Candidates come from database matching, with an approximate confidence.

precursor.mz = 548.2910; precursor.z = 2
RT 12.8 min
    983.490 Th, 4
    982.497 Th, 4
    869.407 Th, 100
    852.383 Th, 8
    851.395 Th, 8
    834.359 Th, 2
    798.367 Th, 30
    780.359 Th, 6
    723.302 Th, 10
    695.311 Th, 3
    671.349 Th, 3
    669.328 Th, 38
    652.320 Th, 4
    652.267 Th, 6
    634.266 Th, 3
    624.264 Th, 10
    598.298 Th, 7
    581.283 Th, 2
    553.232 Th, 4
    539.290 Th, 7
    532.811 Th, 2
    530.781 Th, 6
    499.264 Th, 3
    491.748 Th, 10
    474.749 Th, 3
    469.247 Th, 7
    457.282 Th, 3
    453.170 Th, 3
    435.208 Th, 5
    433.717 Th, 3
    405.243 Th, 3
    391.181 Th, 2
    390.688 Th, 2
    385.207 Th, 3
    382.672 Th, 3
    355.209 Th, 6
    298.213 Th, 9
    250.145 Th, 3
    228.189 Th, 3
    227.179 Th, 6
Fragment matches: y3 (355.209) | y4 (469.247) | y5 (598.298) | y6 (669.328) | y7 (798.367) | y8 (869.407) | y8^2 (435.208) | y9 (982.497) | y9^2 (491.748) | b2 (227.179) | b3 (298.213) | y7-18 (780.359) | y7-18^2 (390.688) | y7-17^2 (391.181) | y8-18 (851.395) | y8-17 (852.383) | prec-18^2 (539.290) | internal LAEA (385.207)
Top hit: LLAEAENHAK (99%)
PTMs: none
Precursor error: -4.2 ppm
Explained intensity: 76%
Bond coverage: 7 of 9
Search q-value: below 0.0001
Measured neutral mass: 1094.567 Da

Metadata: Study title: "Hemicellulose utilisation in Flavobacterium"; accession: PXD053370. Taxon: Flavobacterium sp. F52. Experimental condition: material: whole cells; medium: minimal A medium with glucose. Protease for the digest: trypsin. The peptides were measured on Orbitrap Fusion.